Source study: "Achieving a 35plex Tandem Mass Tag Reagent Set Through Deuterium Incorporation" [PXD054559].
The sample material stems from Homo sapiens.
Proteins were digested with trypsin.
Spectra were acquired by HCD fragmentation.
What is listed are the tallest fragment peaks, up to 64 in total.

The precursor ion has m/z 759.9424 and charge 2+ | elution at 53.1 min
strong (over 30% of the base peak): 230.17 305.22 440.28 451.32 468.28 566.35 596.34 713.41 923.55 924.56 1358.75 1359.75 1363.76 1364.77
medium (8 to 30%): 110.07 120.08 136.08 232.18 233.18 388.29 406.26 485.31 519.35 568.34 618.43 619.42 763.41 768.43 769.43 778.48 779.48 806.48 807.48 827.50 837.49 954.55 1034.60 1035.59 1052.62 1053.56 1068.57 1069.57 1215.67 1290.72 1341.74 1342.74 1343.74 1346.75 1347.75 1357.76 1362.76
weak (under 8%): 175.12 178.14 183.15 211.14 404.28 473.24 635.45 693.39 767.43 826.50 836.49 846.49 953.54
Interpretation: [TMTpro]-YQPLFDK[TMTpro]
Chance of being right: 99%
Modifications: a TMTpro tag on the N-terminus and a TMTpro tag on K7; Molecular formula: C60[13C]14H113N11[15N]4O18; Calculated monoisotopic mass: 1517.8739 Da; Precursor mass error: -2.4 ppm; Bonds covered: 6 of 6; Precursor neutral mass: 1517.870 Da; Termini: one end was not made by the enzyme
What each peak is: 451.32 y1, 566.35 y2, 713.41 y3, 826.50 y4, 923.55 y5, 468.28 b1, 596.34 b2, 693.39 b3, 806.48 b4, 953.54 b5, 1068.57 b6, 440.28 a1, 568.34 a2, 778.48 a4, 473.24 int PLFD, 120.08 imm(F), 136.08 imm(Y), 305.22 cleaved tag